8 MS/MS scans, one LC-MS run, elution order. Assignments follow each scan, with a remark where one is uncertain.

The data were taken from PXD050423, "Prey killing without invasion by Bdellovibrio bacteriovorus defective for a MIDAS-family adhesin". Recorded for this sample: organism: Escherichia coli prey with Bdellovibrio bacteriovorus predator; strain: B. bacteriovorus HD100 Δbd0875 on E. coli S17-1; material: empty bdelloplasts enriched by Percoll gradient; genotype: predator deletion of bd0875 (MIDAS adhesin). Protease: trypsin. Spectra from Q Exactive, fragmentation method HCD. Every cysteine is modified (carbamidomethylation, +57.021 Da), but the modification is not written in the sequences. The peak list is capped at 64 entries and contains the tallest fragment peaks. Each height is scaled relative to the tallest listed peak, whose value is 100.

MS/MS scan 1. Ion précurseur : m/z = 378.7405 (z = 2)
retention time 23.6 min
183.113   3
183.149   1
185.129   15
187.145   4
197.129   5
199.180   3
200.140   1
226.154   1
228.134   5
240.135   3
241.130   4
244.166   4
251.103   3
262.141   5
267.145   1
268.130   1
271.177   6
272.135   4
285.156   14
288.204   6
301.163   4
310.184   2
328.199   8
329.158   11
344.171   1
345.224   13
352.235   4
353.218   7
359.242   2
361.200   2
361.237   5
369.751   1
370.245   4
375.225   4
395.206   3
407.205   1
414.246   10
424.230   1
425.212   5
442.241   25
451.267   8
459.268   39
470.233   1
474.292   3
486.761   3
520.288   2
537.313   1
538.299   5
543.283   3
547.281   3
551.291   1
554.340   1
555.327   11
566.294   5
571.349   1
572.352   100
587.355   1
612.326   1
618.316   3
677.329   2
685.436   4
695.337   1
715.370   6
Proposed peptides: {"AILNGLR": "confident"}
Mods: none
Ions assigned: 185.13 = b2, 200.14 = int LN-CO, 228.13 = int LN, 271.18 = y2-NH3, 285.16 = int LNG, 288.20 = y2, 328.20 = y3-NH3, 345.22 = y3, 442.24 = y4-NH3, 451.27 = b5-H2O, 459.27 = y4, 555.33 = y5-NH3, 572.35 = y5, 685.44 = y6

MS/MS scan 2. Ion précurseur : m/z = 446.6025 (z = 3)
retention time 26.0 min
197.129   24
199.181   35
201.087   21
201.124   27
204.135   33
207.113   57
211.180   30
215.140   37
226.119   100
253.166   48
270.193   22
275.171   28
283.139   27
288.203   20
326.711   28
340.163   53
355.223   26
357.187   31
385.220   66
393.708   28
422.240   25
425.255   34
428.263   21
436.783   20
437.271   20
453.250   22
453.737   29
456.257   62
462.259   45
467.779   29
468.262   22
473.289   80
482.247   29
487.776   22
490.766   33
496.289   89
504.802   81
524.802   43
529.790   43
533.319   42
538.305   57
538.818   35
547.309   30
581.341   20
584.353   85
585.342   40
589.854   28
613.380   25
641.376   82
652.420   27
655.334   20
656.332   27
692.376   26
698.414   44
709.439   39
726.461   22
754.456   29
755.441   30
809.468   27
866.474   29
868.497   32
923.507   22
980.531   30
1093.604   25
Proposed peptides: {"LRDAKPQGGIGLL": "confident"}
Mods: none
Ions assigned: 253.17 = b2-NH3, 270.19 = b2, 283.14 = int PQG, 340.16 = int PQGG, 385.22 = b3, 425.26 = int AKPQ, 428.26 = a4, 453.25 = b9-H2O++, 453.74 = b9-NH3++, 456.26 = b4, 462.26 = b9++, 538.31 = b11-H2O++, 547.31 = b11++, 584.35 = b5, 754.46 = y8, 809.47 = b7, 866.47 = b8, 923.51 = b9, 1093.60 = b11

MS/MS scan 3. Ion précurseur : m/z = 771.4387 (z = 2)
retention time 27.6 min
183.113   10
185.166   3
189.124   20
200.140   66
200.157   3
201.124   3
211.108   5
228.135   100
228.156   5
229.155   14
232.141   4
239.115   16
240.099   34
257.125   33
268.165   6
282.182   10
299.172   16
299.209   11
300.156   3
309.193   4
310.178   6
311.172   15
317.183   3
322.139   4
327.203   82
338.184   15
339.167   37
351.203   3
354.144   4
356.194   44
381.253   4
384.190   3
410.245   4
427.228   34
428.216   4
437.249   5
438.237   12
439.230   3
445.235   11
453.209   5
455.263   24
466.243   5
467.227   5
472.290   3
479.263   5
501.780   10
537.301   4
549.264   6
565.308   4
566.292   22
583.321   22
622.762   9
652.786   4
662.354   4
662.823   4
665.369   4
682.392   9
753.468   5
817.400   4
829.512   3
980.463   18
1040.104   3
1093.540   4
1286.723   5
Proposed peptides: no peptide assigned

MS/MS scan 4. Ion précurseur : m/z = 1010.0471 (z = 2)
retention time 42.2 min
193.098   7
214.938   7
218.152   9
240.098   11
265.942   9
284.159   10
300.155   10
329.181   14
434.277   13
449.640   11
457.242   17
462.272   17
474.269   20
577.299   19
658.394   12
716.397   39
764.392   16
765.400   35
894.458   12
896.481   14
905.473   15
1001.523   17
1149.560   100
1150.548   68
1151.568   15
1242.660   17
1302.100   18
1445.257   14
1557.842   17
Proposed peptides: {"KGYIN(deam)SLGALTGGQALQQAK": "fairly confident"}
Mods: deamidation on N5
Ions assigned: 218.15 = y2, 329.18 = y3-NH3, 434.28 = a4, 457.24 = y4-NH3, 462.27 = b4, 474.27 = y4, 577.30 = b5, 658.39 = y6, 905.47 = b9, 1001.52 = y10, 1242.66 = y13, 1557.84 = y16

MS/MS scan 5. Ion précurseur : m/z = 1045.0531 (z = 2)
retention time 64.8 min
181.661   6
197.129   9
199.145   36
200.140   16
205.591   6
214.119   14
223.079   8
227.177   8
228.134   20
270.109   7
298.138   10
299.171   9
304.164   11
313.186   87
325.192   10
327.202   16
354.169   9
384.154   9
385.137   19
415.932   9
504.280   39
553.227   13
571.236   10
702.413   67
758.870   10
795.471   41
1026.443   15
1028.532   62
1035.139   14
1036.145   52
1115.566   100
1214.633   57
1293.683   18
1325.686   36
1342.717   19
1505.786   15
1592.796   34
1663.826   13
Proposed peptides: {"VVNIASYQVSPNDVVSIRE": "confident"}
Mods: none
Ions assigned: 199.15 = b2, 200.14 = int NI-CO, 214.12 = int VN, 228.13 = int NI, 299.17 = int NIA, 304.16 = y2, 313.19 = b3, 327.20 = int VNI, 504.28 = y4, 702.41 = y6, 1028.53 = y9, 1115.57 = y10, 1214.63 = y11, 1325.69 = y12-NH3, 1342.72 = y12, 1505.79 = y13, 1592.80 = y14, 1663.83 = y15

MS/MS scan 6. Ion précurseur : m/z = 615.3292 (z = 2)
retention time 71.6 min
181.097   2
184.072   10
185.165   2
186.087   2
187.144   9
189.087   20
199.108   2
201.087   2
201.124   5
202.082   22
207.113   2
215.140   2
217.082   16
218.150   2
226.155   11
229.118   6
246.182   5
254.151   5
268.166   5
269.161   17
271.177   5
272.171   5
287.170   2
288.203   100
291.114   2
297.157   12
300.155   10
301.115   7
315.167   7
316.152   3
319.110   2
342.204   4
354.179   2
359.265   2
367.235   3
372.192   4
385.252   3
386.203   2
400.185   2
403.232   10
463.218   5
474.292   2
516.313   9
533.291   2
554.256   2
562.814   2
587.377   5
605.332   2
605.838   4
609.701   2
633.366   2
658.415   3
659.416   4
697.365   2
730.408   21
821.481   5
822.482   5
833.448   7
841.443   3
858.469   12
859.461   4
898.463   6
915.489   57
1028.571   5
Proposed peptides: {"(carb)-GTLGQDVIDIR": "fairly confident"}
Mods: carbamylation on the N-terminus
Ions assigned: 184.07 = b2-H2O, 186.09 = int GQ, 187.14 = int TL-CO, 201.12 = int ID-CO, 202.08 = b2, 215.14 = int TL, 229.12 = int ID, 271.18 = y2-NH3, 287.17 = a3, 288.20 = y2, 297.16 = b3-H2O, 301.12 = int GQD, 315.17 = b3, 342.20 = int IDI, 354.18 = b4-H2O, 372.19 = b4, 386.20 = y3-NH3, 400.19 = int GQDV, 403.23 = y3, 516.31 = y4, 730.41 = y6, 841.44 = y7-NH3, 858.47 = y7, 898.46 = y8-NH3, 915.49 = y8, 1028.57 = y9

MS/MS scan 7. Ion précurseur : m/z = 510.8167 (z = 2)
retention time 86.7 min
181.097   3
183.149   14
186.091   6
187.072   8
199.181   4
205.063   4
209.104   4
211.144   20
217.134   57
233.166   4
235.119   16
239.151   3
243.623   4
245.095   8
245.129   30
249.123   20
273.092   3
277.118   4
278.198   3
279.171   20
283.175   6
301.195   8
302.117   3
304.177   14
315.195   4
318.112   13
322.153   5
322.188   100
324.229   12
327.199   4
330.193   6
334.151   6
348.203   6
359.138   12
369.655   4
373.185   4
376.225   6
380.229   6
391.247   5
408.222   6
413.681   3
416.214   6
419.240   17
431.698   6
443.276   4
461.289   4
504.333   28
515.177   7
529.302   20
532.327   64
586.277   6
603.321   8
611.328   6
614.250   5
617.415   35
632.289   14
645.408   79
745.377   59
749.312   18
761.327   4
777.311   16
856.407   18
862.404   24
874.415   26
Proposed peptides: {"LAHPIIPFI": "confident"}
Mods: none
Ions assigned: 279.17 = y2, 304.18 = b3-H2O, 322.19 = b3, 324.23 = int PII, 348.20 = int HPI, 376.23 = y3, 391.25 = a4, 419.24 = b4, 461.29 = int HPII, 504.33 = a5, 532.33 = b5, 617.42 = a6, 645.41 = b6

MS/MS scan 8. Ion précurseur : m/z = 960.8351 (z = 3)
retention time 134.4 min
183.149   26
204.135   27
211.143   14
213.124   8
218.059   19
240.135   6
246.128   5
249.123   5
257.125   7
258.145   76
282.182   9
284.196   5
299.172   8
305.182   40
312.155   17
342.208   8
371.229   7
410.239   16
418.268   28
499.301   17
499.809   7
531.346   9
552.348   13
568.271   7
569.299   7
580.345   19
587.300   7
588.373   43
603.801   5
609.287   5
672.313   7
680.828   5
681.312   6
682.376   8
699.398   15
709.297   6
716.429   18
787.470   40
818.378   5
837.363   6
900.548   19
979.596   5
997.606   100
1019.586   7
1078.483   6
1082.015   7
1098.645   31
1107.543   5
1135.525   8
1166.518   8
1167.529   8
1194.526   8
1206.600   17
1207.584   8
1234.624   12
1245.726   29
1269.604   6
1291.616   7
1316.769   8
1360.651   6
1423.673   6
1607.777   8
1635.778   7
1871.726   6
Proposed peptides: {"SGLLDTLQNNGVGCIAFTPLAQGLLTGK with a sodium ion in place of a proton (+21.982 Da) (unlocalised)": "fairly confident"}
Ions assigned: 183.15 = int PL-CO, 204.14 = y2, 211.14 = int PL, 218.06 = int GC, 240.14 = b3-H2O, 249.12 = int FT, 257.13 = int AQG, 258.15 = b3, 282.18 = int PLA, 284.20 = int GLL, 299.17 = int QGL, 305.18 = y3, 371.23 = b4, 410.24 = int PLAQ, 418.27 = y4, 499.30 = y10++, 531.35 = y5, 580.35 = int PLAQGL, 588.37 = y6, 609.29 = b6, 699.40 = y7-NH3, 716.43 = y7, 787.47 = y8, 900.55 = y9, 979.60 = y10-H2O, 997.61 = y10, 1098.65 = y11, 1107.54 = a11, 1135.53 = b11, 1234.62 = b12, 1245.73 = y12, 1291.62 = b13, 1316.77 = y13, 1607.78 = a16, 1635.78 = b16